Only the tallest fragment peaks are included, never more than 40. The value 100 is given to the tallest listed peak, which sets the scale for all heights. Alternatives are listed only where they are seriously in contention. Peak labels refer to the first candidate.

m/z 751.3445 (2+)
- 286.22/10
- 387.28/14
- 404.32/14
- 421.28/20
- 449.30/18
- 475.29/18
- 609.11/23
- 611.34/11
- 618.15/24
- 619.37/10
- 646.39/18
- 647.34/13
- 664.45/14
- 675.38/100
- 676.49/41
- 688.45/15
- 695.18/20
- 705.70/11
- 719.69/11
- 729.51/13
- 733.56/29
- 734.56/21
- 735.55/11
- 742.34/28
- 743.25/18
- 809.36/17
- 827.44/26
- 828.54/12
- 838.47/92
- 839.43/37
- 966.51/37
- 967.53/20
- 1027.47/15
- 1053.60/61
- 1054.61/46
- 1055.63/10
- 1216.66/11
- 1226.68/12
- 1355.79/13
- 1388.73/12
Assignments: 404.32 [y3+], 475.29 [y4+], 675.38 [y6+], 838.47 [y7+], 966.51 [y8+], 1053.60 [y9+], 1216.66 [y10+], 609.11 [y10++], 1388.73 [y12+], 695.18 [y12++], 286.22 [b3+], 449.30 [b4+], 664.45 [b6+], 827.44 [b7+], 1027.47 [b9+], 1226.68 [b11+], 387.28 [y3-NH3+], 646.39 [b6-H2O+], 809.36 [b7-H2O+], 421.28 [a4+], 742.34 [precursor-H2O++], 676.49 [y6+ isotope], 828.54 [b7+ isotope], 839.43 [y7+ isotope], 967.53 [y8+ isotope], 1054.61 [y9+ isotope]
Putative IDs:
1. IGDYSQYGE[+14.0157]AQEK | probable
Modifications: methylation on E9
Theoretical neutral mass: 1500.6733 Da
Mass error: +0.8 ppm
Intensity explained: 78%
Measured neutral mass: 1500.674 Da
Order taken from the database: G2-D3, G8-E9, E12-K13

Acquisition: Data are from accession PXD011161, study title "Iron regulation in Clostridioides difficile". The sample was sourced from Clostridioides difficile 050-P50-2011. Conditions of this sample: material: cells (cytoplasmic proteome); genotype: wild type; treatment: high iron; dose: 15 µM iron; time: exponential growth phase; medium: Clostridium difficile minimal medium (CDMM). Proteolysis: trypsin. Spectra from LTQ Orbitrap Elite, fragmentation method CID. MS2 resolution: low (0.5 m/z tolerance).